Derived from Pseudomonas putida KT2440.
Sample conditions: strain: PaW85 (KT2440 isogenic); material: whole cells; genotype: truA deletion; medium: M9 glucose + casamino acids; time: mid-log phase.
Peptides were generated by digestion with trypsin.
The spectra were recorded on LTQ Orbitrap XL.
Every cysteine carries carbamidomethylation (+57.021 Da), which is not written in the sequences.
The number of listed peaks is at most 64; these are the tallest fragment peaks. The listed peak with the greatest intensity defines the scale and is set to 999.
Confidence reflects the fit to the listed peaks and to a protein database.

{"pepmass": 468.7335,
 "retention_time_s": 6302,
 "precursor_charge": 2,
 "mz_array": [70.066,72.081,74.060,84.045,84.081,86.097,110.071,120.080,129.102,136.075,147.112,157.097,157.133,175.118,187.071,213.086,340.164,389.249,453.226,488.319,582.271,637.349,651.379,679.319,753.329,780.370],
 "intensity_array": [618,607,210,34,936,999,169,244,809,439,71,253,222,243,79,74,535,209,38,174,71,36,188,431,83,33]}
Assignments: y1+ +R 175.118; y3+ +FM 453.226; y4+ +E 582.271; y5+ +P 679.319; y5++ 340.164; y6+ +T 780.370; b2+ +GV 157.097; a2+ 129.102; Imm-P 70.066; Imm-V 72.081; Imm-T 74.060; Imm-E-H2O 84.045; Imm-F 120.080
Match: GVTPEFMR
Match confidence: 99%
Formula: C41H65N11O12S; Precursor error: -1.1 ppm; Intensity explained: 53%; Backbone bonds with an ion: 5 of 7; Observed mass: 935.452 Da; Residues the ladder does not order: G1-V2, F6-M7